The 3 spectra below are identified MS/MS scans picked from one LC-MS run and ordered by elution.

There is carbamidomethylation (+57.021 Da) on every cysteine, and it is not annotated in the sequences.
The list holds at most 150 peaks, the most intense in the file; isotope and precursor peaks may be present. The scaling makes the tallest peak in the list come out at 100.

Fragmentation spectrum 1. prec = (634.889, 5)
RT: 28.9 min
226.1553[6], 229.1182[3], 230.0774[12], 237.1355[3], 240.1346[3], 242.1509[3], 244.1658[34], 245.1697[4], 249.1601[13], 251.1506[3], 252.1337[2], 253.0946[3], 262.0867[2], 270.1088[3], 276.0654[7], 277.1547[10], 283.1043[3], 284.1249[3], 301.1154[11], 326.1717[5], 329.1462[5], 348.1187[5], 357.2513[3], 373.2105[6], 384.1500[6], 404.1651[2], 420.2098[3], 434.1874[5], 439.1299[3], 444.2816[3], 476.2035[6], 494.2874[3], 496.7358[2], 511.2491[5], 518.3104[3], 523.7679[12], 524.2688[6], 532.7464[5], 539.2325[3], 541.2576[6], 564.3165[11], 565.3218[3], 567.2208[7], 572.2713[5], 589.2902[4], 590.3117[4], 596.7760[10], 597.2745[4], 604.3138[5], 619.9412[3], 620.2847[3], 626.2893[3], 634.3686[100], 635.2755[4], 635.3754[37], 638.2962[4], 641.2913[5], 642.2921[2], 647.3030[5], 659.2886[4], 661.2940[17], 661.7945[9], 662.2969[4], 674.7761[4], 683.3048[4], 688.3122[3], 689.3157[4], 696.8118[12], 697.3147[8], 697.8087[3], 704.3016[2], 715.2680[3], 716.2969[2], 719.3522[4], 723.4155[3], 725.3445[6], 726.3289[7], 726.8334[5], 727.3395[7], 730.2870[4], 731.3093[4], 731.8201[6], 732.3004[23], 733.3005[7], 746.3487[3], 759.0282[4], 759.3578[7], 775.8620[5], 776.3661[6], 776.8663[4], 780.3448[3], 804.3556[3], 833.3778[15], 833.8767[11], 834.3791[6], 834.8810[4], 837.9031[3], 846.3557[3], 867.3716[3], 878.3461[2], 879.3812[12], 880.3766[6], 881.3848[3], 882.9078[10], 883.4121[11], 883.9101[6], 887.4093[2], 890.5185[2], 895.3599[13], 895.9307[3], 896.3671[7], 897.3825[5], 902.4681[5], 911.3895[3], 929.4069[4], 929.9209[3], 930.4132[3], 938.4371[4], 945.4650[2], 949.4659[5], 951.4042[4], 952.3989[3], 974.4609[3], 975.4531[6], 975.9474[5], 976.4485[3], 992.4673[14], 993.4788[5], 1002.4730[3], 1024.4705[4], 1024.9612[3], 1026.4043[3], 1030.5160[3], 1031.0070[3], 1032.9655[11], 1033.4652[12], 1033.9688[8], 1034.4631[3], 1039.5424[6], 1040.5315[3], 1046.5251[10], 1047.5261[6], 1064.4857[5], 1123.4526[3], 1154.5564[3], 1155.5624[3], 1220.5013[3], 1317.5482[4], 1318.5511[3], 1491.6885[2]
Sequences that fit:
  DNVKDCYPLDGQVDVCHDHGQICSLPK isolated at M+1 | confident, 99%
Mods: only the fixed ones
Bonds covered: 18 of 26
Fragment ions:
244.17 → y2+
732.30 → b6+
833.38 → y14++
895.36 → b7+
230.08 → b2+
1033.47 → y18++ isotope
833.88 → y14++ isotope
1032.97 → y18++
883.41 → y15++ isotope
301.12 → int. DGQ
882.91 → y15++
1033.97 → y18++ 2nd isotope
726.33 → y12++
733.30 → b6+ isotope
567.22 → int. KDCY
759.36 → y20+++ isotope
727.34 → y12++ 2nd isotope
896.37 → b7+ isotope
834.38 → y14++ 2nd isotope
226.16 → y2-H2O+
1039.54 → y9+
883.91 → y15++ 2nd isotope
776.37 → y13++ isotope
975.45 → y17++
329.15 → b3+
775.86 → y13++
726.83 → y12++ isotope
975.95 → y17++ isotope
326.17 → int. PLD
511.25 → int. PLDGQ
572.27 → b5+
604.31 → y5+
902.47 → y8+
776.87 → y13++ 2nd isotope
245.17 → y2+ isotope
834.88 → y14++ 3rd isotope
938.44 → y16-NH3++
759.03 → y20+++
867.37 → a7+
1034.46 → y18++ 3rd isotope
439.13 → int. DCY
1154.56 → y10+
1155.56 → y10+ isotope
976.45 → y17++ 2nd isotope
357.25 → y3+
444.28 → y4+
715.27 → b6-NH3+
878.35 → b7-NH3+
704.30 → a6+

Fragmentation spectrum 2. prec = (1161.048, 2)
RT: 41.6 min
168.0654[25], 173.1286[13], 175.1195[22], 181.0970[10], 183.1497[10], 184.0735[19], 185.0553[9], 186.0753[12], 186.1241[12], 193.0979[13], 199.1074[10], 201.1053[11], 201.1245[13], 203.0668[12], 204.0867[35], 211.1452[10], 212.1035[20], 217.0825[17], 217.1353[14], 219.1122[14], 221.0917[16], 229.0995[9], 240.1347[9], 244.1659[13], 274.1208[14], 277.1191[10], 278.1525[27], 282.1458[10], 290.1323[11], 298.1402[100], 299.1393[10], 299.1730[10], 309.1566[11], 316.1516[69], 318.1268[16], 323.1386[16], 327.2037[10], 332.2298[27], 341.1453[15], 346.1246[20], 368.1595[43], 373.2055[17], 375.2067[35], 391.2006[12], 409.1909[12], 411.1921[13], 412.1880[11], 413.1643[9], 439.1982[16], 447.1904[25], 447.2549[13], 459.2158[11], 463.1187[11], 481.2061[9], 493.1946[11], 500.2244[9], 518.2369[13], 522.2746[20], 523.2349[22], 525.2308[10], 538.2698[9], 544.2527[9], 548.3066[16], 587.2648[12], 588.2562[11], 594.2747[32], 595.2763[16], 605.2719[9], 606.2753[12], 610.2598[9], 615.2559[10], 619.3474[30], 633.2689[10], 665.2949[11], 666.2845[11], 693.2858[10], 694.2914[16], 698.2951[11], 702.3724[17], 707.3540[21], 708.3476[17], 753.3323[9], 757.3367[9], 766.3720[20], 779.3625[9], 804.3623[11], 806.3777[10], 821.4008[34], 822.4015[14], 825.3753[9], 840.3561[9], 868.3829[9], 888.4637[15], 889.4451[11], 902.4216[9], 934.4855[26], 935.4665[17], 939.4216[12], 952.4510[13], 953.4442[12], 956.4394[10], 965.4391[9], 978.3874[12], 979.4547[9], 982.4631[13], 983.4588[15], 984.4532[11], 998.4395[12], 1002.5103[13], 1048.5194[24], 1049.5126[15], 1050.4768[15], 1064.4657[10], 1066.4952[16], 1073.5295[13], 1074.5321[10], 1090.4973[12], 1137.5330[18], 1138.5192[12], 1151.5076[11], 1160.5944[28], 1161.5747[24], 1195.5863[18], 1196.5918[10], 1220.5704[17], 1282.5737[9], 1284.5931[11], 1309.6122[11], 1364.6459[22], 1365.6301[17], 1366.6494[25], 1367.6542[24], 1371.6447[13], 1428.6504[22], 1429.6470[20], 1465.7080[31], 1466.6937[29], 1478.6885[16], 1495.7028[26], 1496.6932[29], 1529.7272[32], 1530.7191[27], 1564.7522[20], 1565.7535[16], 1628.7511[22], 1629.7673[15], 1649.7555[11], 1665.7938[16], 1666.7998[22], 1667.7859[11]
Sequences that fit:
  GYFASQGIEGNFNLNLANMMK isolated at M+2 | fairly confident, 90%
  GYFASQ(+0.98)GIEGNFNLNLANMMK isolated at M+1 | doubtful, 5%
Mods: none
Bonds covered: 16 of 20
Fragment ions for the leading candidate:
368.16 → b3+
821.40 → y7+
594.27 → y5+
1496.69 → y13+ isotope
278.15 → y2+
934.49 → y8+
1495.70 → y13+
1366.65 → y12+
1367.65 → y12+ isotope
1048.52 → y9+
1666.80 → y15+ isotope
523.23 → y4+
707.35 → y6+
1195.59 → y10+
595.28 → y5+ isotope
221.09 → b2+
694.29 → b7-NH3+
439.20 → b4+
1665.79 → y15+
1478.69 → y13-NH3+
822.40 → y7+ isotope
193.10 → a2+
409.19 → y3+
1309.61 → y11+
804.36 → y7-NH3+
1196.59 → y10+ isotope
299.17 → int. QGI
806.38 → b8-H2O+
693.29 → b7-H2O+

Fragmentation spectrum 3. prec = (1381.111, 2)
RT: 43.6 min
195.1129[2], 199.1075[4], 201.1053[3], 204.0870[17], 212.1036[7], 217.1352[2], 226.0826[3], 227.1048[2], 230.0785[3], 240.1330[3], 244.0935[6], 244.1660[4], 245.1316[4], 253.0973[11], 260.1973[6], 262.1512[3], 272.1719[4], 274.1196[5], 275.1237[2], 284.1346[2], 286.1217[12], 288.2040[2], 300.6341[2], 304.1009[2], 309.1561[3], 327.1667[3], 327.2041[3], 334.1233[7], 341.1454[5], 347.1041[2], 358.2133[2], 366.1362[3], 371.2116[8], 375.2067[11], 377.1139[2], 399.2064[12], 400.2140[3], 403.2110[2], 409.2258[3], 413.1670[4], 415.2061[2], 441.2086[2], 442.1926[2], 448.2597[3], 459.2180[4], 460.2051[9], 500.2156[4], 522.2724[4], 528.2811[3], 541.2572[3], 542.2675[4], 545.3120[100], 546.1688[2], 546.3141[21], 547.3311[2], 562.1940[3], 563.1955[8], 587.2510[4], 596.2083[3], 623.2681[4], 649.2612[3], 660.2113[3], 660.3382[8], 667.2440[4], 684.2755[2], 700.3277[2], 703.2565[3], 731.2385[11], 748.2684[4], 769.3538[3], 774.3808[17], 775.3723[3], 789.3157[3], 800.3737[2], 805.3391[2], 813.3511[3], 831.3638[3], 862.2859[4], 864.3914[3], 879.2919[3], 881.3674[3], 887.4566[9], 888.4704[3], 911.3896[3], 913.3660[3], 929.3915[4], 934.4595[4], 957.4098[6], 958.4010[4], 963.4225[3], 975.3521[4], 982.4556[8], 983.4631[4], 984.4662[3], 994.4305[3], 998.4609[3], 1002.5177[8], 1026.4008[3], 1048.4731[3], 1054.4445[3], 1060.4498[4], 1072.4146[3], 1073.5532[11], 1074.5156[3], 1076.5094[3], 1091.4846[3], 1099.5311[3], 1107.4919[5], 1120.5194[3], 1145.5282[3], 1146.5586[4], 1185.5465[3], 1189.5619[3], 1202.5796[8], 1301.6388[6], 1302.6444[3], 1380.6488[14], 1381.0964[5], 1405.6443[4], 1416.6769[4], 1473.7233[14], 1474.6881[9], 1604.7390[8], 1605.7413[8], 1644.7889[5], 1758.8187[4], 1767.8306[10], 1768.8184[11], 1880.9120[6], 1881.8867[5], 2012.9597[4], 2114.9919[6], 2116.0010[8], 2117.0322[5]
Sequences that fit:
  WM(+15.99)NDNAMLYMGDVEWINDPGMIK isolated at M+2 | confident, 98%
Mods: oxidation on M2
Bonds covered: 17 of 22
Fragment ions:
545.31 → y5+
546.31 → y5+ isotope
774.38 → y7+
1473.72 → y13+
399.21 → int. PGMI
286.12 → int. PGM
731.24 → b6-NH3+
1073.55 → y9+
1767.83 → y15+
887.46 → y8+
563.20 → b4+
1604.74 → y14+
1605.74 → y14+ isotope
1202.58 → y10+
660.34 → y6+
334.12 → b2+
1301.64 → y11+
1880.91 → y16+
260.20 → y2+
862.29 → b7-NH3+
1416.68 → y12+
748.27 → b6+
975.35 → b8-NH3+
245.13 → int. ML
660.21 → b5-NH3+
1185.55 → y10-NH3+
230.08 → int. ND
528.28 → y5-NH3+
1302.64 → y11+ isotope
448.26 → y4+
684.28 → b6-CH4SO+
546.17 → b4-NH3+
217.14 → int. ML-CO
700.33 → y12-NH3++
377.11 → int. M(+15.99)ND

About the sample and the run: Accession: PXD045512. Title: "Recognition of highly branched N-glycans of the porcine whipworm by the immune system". The sample derives from Trichuris suis. The study characterises N-glycans of the porcine whipworm Trichuris suis and tests their recognition by lectins, C-reactive protein and infected pig sera using a natural glycan microarray. The deposited LC-MS/MS run is a proteomic identification of a selected SDS-PAGE gel band from worm material. The digest was prepared with trypsin. Run on Q Exactive.